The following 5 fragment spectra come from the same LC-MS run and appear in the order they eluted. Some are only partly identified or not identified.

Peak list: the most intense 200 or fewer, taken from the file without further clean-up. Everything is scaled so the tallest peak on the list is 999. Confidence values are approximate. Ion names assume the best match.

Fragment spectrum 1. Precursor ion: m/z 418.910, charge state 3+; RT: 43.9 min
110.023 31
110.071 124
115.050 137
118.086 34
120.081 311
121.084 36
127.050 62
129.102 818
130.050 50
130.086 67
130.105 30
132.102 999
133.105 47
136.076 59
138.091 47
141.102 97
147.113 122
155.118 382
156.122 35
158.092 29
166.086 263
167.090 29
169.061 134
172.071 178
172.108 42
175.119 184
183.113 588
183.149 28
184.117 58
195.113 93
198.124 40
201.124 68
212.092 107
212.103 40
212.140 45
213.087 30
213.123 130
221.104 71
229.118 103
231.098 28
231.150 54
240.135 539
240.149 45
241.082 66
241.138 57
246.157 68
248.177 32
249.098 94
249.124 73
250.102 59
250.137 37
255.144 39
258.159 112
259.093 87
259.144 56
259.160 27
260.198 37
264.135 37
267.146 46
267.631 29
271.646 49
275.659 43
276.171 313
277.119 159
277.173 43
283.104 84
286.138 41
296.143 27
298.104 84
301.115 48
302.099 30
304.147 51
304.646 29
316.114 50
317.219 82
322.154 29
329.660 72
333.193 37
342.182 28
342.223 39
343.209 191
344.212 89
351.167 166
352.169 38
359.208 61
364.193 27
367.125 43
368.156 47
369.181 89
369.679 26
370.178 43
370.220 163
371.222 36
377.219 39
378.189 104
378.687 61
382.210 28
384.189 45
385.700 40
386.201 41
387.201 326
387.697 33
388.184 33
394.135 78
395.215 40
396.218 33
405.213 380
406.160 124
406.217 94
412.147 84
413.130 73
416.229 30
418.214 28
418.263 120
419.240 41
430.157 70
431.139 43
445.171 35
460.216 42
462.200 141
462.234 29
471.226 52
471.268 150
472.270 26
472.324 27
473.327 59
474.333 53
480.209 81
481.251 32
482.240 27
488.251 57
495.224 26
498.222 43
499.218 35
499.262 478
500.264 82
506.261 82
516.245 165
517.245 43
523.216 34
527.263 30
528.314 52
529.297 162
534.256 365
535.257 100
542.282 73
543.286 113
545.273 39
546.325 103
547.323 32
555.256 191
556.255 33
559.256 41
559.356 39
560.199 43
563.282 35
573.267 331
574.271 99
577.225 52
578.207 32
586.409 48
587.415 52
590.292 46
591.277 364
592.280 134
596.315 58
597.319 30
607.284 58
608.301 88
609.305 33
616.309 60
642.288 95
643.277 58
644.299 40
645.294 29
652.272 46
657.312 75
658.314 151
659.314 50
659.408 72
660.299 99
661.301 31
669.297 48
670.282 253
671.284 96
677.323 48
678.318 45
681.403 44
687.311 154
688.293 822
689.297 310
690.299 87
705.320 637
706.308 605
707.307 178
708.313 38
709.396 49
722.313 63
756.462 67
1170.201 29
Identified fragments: y1 at 147.113, y2 at 260.198, y3 at 317.219, y5 at 546.325, y6 at 659.408, y7 at 756.462, b3 at 370.220, b4 at 499.262, b4^2+ at 250.137, b5 at 596.315, b6 at 709.396, y1-H2O at 129.102, y1-NH3 at 130.086, y4-NH3^2+ at 201.124, y5-H2O at 528.314, y5-NH3 at 529.297, b2-NH3^2+ at 120.081, b4-H2O at 481.251, b4-NH3 at 482.240, a3 at 342.223, a4 at 471.268, a6 at 681.403, y1-H2O M+1 at 130.105, b3 M+1 at 371.222, a4 M+1 at 472.270, b4 M+1 at 500.264, b5 M+1 at 597.319
Hits:
1. RVNEPLQTGLK, 0.90
Formula: C54H95N17O17; Calculated mass: 1253.7092 Da; Share of listed intensity explained: 16%; Residues whose order the peaks leave open: R1-N3, Q7-T8

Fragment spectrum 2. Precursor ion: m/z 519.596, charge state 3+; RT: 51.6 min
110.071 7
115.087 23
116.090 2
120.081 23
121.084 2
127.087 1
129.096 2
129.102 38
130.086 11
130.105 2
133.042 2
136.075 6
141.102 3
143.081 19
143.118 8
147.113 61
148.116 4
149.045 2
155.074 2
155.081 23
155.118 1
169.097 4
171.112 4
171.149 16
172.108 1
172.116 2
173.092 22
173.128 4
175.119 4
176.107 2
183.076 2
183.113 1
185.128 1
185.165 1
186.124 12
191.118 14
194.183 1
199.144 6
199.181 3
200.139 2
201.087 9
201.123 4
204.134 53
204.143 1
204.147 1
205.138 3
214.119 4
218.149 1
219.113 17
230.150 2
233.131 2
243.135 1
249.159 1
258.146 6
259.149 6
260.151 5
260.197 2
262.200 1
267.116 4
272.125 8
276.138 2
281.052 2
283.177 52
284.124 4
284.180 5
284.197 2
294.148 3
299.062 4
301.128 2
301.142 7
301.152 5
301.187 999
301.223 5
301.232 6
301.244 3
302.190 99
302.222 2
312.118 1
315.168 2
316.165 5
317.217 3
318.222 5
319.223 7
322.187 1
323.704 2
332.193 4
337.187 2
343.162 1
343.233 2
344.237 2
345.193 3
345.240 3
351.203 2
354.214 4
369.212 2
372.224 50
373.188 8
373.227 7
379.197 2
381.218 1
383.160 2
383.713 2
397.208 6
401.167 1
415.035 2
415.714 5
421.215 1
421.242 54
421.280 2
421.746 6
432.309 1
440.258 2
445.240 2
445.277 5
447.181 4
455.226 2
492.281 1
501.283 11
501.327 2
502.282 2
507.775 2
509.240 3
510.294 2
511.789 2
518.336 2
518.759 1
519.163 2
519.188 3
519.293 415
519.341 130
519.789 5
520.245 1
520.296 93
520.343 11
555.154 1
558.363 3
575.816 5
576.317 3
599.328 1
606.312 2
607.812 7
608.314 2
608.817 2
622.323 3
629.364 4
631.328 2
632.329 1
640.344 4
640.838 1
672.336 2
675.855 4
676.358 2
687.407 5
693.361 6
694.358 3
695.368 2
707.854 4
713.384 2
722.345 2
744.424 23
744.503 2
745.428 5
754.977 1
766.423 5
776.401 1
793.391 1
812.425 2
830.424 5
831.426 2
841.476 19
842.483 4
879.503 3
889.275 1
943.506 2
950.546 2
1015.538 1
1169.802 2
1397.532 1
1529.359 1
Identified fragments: y1 at 147.113, y2 at 294.148, y4 at 509.240, y5 at 622.323, y6 at 693.361, y7 at 830.424, y7^2+ at 415.714, y8 at 943.506, y9^2+ at 507.775, y11^2+ at 607.812, y12^2+ at 672.336, y13^2+ at 707.854, b2 at 143.081, b3 at 214.119, b4 at 343.162, y1-H2O at 129.102, y1-NH3 at 130.086, y2-CH4SO at 230.150, y2-H2O at 276.138, y4-CH4SO at 445.240, y6-CH4SO at 629.364, y7-CH4SO at 766.423, y7-CH4SO^2+ at 383.713, y8-CH4SO at 879.503, y9-CH4SO at 950.546, y11-CH4SO^2+ at 575.816, y13-CH4SO^2+ at 675.855, a2 at 115.087, a3 at 186.124, a4 at 315.168, imm H at 110.071, a2 M+1 at 116.090, y1-H2O M+1 at 130.105, y1 M+1 at 148.116, y11-CH4SO^2+ M+1 at 576.317, y11^2+ M+1 at 608.314, y11^2+ M+2 at 608.817, y13-CH4SO^2+ M+1 at 676.358, y6 M+1 at 694.358, y7 M+1 at 831.426
Hits:
1. AAAEAEALHALSQM[+15.9949]K, 0.60
Looks chimeric with: VVPGEIINAK, charge 2, m/z 520.31; its peaks: b2 at 199.144, y2 at 218.149, y3 at 332.193, y4 at 445.277, y5 at 558.363, y6 at 687.407, y7 at 744.424, y8 at 841.476

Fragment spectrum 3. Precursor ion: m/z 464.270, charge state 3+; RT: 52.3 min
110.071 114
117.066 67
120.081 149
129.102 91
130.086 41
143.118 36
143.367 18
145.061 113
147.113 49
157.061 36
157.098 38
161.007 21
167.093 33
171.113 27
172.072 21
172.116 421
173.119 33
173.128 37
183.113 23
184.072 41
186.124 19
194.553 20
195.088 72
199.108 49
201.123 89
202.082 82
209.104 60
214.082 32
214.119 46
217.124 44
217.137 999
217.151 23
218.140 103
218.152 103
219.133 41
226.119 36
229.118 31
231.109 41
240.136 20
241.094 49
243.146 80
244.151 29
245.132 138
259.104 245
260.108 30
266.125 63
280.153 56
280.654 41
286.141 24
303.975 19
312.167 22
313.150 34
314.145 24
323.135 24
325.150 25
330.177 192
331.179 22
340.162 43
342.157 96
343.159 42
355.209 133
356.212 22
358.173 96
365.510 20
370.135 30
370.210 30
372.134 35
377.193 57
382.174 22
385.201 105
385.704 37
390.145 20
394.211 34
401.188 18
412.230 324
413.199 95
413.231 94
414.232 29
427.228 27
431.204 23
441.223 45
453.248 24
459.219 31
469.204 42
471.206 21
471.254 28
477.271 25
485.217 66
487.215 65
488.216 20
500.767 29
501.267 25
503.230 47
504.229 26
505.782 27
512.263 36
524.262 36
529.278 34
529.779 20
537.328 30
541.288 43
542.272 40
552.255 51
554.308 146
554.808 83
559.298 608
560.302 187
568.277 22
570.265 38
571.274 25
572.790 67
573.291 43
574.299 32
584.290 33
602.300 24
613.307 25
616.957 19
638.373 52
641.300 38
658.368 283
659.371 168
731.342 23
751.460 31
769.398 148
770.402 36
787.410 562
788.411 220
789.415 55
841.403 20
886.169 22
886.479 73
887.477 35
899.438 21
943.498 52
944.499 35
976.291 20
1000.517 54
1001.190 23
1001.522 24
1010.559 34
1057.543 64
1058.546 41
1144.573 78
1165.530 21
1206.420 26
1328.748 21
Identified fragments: y1 at 147.113, y4 at 537.328, y5 at 638.373, y6 at 751.460, y8^2+ at 477.271, y9 at 1010.559, y9^2+ at 505.782, y10^2+ at 554.308, b2 at 171.113, y1-H2O at 129.102, y1-NH3 at 130.086, a2 at 143.118, imm H at 110.071, y10^2+ M+1 at 554.808
Hits:
1. IGLPGAMLTHRPK, 0.90
Formula: C62H107N19O15S; Calculated mass: 1389.7915 Da; Share of listed intensity explained: 8%; Residues whose order the peaks leave open: I1-G2, A6-M7, H10-P12
Looks chimeric with: MLSGGGVEVFGHAK, charge 3, m/z 463.57; its peaks: y2 at 218.152, b2 at 245.132, y3 at 355.209, y4 at 412.230, b6 at 503.230, y5 at 559.298, b7 at 602.300, y6 at 658.368, b8 at 731.342, y7 at 787.410, y8 at 886.479, y9 at 943.498, y10 at 1000.517, y11 at 1057.543, y12 at 1144.573

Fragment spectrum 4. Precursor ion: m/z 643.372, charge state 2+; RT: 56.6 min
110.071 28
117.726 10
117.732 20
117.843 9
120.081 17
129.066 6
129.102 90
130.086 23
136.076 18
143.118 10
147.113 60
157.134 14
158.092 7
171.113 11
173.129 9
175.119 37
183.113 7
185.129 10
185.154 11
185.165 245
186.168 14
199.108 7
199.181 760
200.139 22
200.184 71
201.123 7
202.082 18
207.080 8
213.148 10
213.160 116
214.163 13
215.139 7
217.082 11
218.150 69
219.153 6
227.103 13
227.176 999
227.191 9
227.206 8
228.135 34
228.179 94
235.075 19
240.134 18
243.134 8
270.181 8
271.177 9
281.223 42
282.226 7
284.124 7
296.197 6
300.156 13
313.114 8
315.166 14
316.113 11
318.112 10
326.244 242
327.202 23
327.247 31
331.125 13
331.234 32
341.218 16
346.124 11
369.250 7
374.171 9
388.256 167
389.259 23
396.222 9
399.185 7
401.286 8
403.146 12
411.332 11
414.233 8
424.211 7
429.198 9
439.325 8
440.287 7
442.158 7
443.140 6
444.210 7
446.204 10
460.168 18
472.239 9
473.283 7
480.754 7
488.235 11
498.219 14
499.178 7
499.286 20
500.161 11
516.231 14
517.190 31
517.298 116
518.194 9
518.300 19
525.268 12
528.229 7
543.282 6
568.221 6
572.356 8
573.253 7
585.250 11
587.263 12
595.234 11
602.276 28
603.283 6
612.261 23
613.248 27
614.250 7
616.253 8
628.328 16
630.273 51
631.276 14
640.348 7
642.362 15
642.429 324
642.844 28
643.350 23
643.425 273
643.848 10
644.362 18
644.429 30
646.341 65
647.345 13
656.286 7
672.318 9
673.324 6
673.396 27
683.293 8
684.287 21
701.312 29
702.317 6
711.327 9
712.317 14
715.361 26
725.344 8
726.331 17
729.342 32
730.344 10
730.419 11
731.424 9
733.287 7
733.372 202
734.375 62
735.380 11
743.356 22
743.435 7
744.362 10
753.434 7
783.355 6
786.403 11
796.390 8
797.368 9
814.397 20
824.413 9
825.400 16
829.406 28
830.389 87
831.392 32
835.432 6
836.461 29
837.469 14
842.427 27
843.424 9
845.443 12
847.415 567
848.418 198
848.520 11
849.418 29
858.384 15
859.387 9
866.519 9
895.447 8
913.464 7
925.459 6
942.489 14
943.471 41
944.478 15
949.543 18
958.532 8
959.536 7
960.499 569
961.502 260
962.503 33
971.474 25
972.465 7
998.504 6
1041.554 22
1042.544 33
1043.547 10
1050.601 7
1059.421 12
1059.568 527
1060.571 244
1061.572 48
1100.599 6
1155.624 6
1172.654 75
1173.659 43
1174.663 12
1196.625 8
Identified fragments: y1 at 147.113, y2 at 218.150, y3 at 331.234, y4 at 388.256, y5 at 517.298, y6 at 646.341, y7 at 733.372, y8 at 847.415, y8^2+ at 424.211, y9 at 960.499, y9^2+ at 480.754, y10 at 1059.568, y11 at 1172.654, b2 at 227.176, b3 at 326.244, b4 at 439.325, y1-H2O at 129.102, y1-NH3 at 130.086, y2-H2O at 200.139, y2-NH3 at 201.123, y5-H2O at 499.286, y6-H2O at 628.328, y7-H2O at 715.361, y8-H2O at 829.406, y8-NH3 at 830.389, y9-H2O at 942.489, y9-NH3 at 943.471, y9-NH3^2+ at 472.239, y10-H2O at 1041.554, y10-NH3 at 1042.544, y11-NH3 at 1155.624, a2 at 199.181, a4 at 411.332, internal-GL-CO at 143.118, internal-LA-CO at 157.134, internal-GL at 171.113, internal-LA at 185.129, internal-LV-CO at 185.165, internal-NS at 202.082, internal-LV at 213.160, internal-SE at 217.082, internal-IN at 228.135, internal-EGL at 300.156, internal-NSE-H2O at 313.114, internal-INS at 315.166, internal-EEG at 316.113, internal-VIN at 327.202, internal-NSE at 331.125, internal-SEE at 346.124, internal-SEEG at 403.146, internal-VINS at 414.233, internal-EEGL at 429.198, internal-LVIN at 440.287, internal-INSE at 444.210, internal-NSEE at 460.168, internal-LV-CO M+1 at 186.168, a2 M+1 at 200.184, internal-LV M+1 at 214.163, y2 M+1 at 219.153, b3 M+1 at 327.247, y4 M+1 at 389.259, y5 M+1 at 518.300, y6 M+1 at 647.345, y7 M+1 at 734.375, y7 M+2 at 735.380, y8-NH3 M+1 at 831.392, y8 M+1 at 848.418, y8 M+2 at 849.418, y9-NH3 M+1 at 944.478, y9 M+1 at 961.502, y9 M+2 at 962.503, y10-NH3 M+1 at 1043.547, y10 M+1 at 1060.571, y10 M+2 at 1061.572, y11 M+1 at 1173.659, y11 M+2 at 1174.663
Hits:
1. ILVINSEEGLAK, 0.99
Formula: C57H100N14O19; Calculated mass: 1284.7289 Da; Share of listed intensity explained: 75%; Residues whose order the peaks leave open: none

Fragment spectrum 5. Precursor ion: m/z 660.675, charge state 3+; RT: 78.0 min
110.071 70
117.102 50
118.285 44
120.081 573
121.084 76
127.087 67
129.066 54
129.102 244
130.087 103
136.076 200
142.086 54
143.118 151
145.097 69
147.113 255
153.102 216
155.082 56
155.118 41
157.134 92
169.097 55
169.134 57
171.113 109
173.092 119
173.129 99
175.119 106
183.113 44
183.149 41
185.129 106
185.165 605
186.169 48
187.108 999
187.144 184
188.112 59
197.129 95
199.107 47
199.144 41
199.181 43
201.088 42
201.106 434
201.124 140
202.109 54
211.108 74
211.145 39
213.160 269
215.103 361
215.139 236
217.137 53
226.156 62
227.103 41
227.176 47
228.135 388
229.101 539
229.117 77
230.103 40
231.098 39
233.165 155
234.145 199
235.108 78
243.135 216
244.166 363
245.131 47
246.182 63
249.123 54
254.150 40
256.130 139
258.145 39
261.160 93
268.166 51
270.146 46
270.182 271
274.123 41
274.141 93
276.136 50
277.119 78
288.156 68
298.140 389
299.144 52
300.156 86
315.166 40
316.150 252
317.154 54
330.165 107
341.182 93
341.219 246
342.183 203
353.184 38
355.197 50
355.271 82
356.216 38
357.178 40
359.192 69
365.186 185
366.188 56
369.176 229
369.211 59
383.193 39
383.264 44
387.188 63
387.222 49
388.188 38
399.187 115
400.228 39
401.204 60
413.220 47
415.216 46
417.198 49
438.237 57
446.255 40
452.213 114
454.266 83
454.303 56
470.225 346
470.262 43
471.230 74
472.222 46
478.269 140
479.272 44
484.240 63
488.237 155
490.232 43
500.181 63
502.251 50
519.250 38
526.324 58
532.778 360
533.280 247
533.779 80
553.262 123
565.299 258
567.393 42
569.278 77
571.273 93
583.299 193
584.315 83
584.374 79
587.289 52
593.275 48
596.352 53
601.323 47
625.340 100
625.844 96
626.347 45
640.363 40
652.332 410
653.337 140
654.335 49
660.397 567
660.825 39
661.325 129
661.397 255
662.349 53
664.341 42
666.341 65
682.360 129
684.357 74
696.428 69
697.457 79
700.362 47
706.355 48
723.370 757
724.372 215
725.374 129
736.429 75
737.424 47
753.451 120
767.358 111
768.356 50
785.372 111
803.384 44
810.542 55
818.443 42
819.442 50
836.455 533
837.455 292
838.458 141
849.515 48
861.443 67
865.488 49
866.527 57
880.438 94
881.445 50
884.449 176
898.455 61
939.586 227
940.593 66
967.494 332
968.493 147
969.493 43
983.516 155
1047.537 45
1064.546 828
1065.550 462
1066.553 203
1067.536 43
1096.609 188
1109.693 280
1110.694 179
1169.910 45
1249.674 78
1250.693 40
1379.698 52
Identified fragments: y1 at 147.113, y2 at 234.145, y3 at 365.186, y4 at 478.269, y5 at 565.299, y6 at 652.332, y7 at 723.370, y8 at 836.455, y9 at 967.494, y10 at 1064.546, y10^2+ at 532.778, y13 at 1379.698, b2 at 215.103, b3 at 316.150, b4 at 387.188, b5 at 488.237, b6 at 601.323, b8 at 803.384, y1-H2O at 129.102, y1-NH3 at 130.087, y7-H2O^2+ at 353.184, y8-H2O at 818.443, b3-H2O at 298.140, b4-H2O at 369.176, b5-H2O at 470.225, b8-H2O at 785.372, b9-H2O at 898.455, a2 at 187.108, a3 at 288.156, a4 at 359.192, internal-TA-CO at 145.097, internal-TA-H2O at 155.082, internal-IA-CO at 157.134, internal-TA at 173.092, internal-VT-CO at 173.129, internal-VT-H2O at 183.113, internal-IP-CO at 183.149, internal-IA at 185.129, internal-TI-CO at 187.144, internal-TI-H2O at 197.129, internal-PM-CO at 201.106, internal-VT at 201.124, internal-IP at 211.145, internal-TI at 215.139, internal-MI-CO at 217.137, internal-PM at 229.101, internal-ID at 229.117, internal-MI at 245.131, internal-TAT-H2O at 256.130, internal-TAT at 274.141, internal-TID at 330.165, internal-IPM at 342.183, internal-TATI at 387.222, internal-ATID at 401.204, internal-PMIA at 413.220, internal-TIDS at 417.198, internal-PMIASS at 587.289, a2 M+1 at 188.112, internal-PM-CO M+1 at 202.109, internal-PM M+1 at 230.103, b3-H2O M+1 at 299.144, b3 M+1 at 317.154, y3 M+1 at 366.188, b5-H2O M+1 at 471.230, y4 M+1 at 479.272, y10^2+ M+1 at 533.280, y10^2+ M+2 at 533.779, y6 M+1 at 653.337, y6 M+2 at 654.335, y7 M+1 at 724.372, y7 M+2 at 725.374, y8 M+1 at 837.455, y8 M+2 at 838.458, y9 M+1 at 968.493, y9 M+2 at 969.493, y10 M+1 at 1065.550, y10 M+2 at 1066.553
Hits:
1. DVTATIDSIPMIASSIMSK, 0.99
Formula: C84H146N20O30S2; Calculated mass: 1978.9955 Da; Share of listed intensity explained: 53%; Residues whose order the peaks leave open: D1-V2, D7-S8
Looks chimeric with: LVGIEILNLIPK, charge 2, m/z 661.43; its peaks: b2 at 213.160, y2 at 244.166, b3 at 270.182, b4 at 383.264, y5 at 584.374, y6 at 697.457, y7 at 810.542, y8 at 939.586, y10 at 1109.693

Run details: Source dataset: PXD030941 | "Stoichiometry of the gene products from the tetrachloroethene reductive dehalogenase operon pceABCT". Sampled organism(s): Dehalobacter restrictus. Peptides were produced with trypsin as the protease. The instrument in this experiment was Orbitrap Exploris 480; ions were fragmented by HCD.